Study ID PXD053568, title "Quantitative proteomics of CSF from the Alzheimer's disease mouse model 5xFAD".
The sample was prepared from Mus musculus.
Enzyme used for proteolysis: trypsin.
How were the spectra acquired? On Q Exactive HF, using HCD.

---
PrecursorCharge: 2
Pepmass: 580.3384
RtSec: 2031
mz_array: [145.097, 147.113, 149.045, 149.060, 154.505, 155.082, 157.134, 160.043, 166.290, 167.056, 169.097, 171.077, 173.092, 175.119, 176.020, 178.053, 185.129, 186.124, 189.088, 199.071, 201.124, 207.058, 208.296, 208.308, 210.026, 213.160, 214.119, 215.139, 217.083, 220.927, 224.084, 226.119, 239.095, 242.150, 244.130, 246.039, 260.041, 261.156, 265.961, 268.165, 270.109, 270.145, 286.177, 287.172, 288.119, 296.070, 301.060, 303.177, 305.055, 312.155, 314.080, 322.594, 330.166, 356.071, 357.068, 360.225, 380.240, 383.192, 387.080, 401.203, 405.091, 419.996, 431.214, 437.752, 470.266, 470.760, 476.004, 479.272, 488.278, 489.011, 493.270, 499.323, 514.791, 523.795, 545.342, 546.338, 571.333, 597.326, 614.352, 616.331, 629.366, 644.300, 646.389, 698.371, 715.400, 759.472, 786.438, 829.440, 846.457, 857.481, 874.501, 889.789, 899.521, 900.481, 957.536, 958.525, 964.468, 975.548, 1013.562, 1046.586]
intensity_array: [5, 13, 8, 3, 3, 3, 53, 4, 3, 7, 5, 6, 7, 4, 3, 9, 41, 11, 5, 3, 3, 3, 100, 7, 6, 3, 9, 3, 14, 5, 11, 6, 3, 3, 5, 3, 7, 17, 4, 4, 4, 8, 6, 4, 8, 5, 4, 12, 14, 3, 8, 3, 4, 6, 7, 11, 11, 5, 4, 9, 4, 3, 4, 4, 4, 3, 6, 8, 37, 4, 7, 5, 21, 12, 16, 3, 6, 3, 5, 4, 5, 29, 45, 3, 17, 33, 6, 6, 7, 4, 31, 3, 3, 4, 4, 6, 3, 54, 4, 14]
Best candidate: LATDLTK[+57.0215]VNK
Conf.: good
Competing matches: none found
Modified residues: carbamidomethylation on K7 | Monoisotopic mass: 1158.6608 Da | Mass error: +1.2 ppm | Matched intensity: 59% | Organism: Mus musculus | Neutral mass: 1158.662 Da
Annotated peaks: int(AT-CO) 145.097, y1 147.113, int(AT-H2O) 155.082, a2 157.134, int(AT) 173.092, b2 185.129, int(VN-CO) 186.124, int(TD-CO) 189.088, int(TD-H2O) 199.071, int(VN) 214.119, int(LT) 215.139, int(TD) 217.083, y2-NH3 244.130, y2 261.156, b3-H2O 268.165, int(ATD-H2O) 270.109, b3 286.177, int(TK[+57.0215]) 287.172, int(ATD) 288.119, int(TDL-H2O) 312.155, int(TDL) 330.166, y3 360.225, y6^2+ 380.240, b4-H2O 383.192, b4 401.203, int(TDLT) 431.214, y7^2+ 437.752, y8-H2O^2+ 479.272, y8^2+ 488.278, int(LTK[+57.0215]V) 499.323, y9-H2O^2+ 514.791, y9^2+ 523.795, y4 545.342, parent-H2O^2+ 571.333, b6-H2O 597.326, y5-NH3 629.366, y5 646.389, y6 759.472, y7-NH3 857.481, y7 874.501, b8 899.521, y8-H2O 957.536, y8-NH3 958.525, y8 975.548, b9 1013.562, y9 1046.586